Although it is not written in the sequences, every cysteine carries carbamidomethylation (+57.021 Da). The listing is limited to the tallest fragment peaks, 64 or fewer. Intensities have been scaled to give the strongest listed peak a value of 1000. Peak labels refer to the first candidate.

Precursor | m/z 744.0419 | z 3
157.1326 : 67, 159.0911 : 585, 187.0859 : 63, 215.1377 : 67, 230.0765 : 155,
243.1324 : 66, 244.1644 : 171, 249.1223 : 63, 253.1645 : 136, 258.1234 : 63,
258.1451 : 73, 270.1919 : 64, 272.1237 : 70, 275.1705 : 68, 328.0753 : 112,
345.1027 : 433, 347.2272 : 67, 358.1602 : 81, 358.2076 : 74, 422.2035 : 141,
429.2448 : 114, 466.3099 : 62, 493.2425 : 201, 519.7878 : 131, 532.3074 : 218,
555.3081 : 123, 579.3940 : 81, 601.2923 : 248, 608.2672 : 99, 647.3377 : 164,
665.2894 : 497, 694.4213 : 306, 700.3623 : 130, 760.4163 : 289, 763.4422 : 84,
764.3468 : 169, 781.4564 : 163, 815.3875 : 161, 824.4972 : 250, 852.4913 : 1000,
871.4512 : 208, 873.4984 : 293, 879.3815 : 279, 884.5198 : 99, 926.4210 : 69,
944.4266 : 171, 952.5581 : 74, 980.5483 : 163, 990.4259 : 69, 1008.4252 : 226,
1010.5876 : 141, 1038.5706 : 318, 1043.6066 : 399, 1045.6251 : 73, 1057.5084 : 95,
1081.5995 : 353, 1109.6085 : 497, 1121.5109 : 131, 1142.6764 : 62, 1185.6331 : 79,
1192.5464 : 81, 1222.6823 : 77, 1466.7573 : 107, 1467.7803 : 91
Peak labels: immonium W 159.09, internal LE-28 215.14, internal LE 243.13, b2-17 253.16, internal AW 258.12, y2-17 258.15, b2 270.19, internal DVG 272.12, y2 275.17, internal LED 358.16, y3-64 358.21, y3 422.20, y4-64 429.24, b4 466.31, y4 493.24, b9(2+) 519.79, b10(2+) 555.31, b5 579.39, y6-64 601.29, y5 608.27, y6 665.29, b6 694.42, y7-64 700.36, b7-18 763.44, b7 781.46, y8-64 815.39, a8 824.50, b8 852.49, y8 879.38, y9-64 944.43, y9-18 990.43, y9 1008.43, b9 1038.57, y10-64 1057.51, b10 1109.61, y10 1121.51, y11 1192.55, b11 1222.68, b13 1466.76
Peptide: IRPVIDSAWALEDVGDAM[+15.9949]QK
Confidence: 99%
Competing matches: none in contention
Mods: oxidation on M18
Elemental formula: C97H156N26O32S
Monoisotopic mass: 2229.1100 Da
Precursor mass error: -2.7 ppm
Backbone bonds with an ion: 16 of 19
Taxon: Mytilus edulis
Observed mass: 2229.104 Da
Order taken from the database: I1-R2, P3-V4, Q19-K20

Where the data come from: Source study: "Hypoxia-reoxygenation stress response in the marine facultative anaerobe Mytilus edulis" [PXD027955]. Taxonomy: Mytilus edulis. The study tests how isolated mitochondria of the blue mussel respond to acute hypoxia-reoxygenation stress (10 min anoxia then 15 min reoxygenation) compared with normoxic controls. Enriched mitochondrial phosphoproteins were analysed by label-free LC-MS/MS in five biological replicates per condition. Experimental condition: material: digestive gland mitochondria; extract: phosphoprotein enrichment; treatment: hypoxia-reoxygenation (10 min anoxia, 15 min reoxygenation). Enzyme: trypsin. The mass spectrometer was Q Exactive.